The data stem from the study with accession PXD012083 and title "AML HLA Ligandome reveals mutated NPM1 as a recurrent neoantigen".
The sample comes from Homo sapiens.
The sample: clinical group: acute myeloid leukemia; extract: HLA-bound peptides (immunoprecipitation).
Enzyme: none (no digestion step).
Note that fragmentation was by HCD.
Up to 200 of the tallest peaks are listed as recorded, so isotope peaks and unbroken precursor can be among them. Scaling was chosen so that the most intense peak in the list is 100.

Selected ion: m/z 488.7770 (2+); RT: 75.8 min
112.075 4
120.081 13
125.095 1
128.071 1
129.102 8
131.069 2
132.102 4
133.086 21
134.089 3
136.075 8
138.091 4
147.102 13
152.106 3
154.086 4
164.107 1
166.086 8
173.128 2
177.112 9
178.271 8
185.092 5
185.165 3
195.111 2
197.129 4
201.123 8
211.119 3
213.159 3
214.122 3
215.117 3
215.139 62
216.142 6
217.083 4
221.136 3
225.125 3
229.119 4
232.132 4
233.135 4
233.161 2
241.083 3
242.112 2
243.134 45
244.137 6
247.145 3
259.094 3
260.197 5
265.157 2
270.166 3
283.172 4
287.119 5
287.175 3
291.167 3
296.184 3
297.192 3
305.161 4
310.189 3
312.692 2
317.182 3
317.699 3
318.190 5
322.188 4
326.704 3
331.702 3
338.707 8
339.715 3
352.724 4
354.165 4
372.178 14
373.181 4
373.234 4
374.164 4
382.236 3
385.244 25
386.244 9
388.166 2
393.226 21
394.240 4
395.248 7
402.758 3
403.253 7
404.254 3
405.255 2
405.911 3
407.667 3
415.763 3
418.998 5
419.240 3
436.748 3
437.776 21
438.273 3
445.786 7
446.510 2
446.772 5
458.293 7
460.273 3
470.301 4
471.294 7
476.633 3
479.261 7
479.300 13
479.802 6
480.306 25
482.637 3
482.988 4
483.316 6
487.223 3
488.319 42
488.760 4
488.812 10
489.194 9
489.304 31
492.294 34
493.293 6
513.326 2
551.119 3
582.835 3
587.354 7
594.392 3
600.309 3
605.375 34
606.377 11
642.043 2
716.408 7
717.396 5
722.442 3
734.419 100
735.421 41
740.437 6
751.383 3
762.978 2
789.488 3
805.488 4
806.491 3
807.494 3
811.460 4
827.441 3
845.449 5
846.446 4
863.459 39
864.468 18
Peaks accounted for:
ion	m/z
y1	166.086
y2	322.188
y3	393.226
y4	492.294
y5	605.375
y6	734.419
y7	863.459
b2	243.134
b3	372.178
b7	811.460
y2-NH3	305.161
y6-H2O	716.408
y6-NH3	717.396
y7-H2O	845.449
b2-H2O	225.125
b3-H2O	354.165
a2	215.139
internal LV-CO	185.165
internal LV	213.159
internal EE-H2O	241.083
internal EE	259.094
imm(F)	120.081
a2 isotope	216.142
b2 isotope	244.137
b3 isotope	373.181
y4 isotope	493.293
y5 isotope	606.377
y6 isotope	735.421
y7-H2O isotope	846.446
y7 isotope	864.468
Best candidate: LEELVARF
Confidence: confident
PTMs: none
Matched intensity: 47%
Backbone bonds with an ion: 7 of 7
Protein match: Serine palmitoyltransferase 2 (SPTLC2, O15270)
Neutral mass: 975.539 Da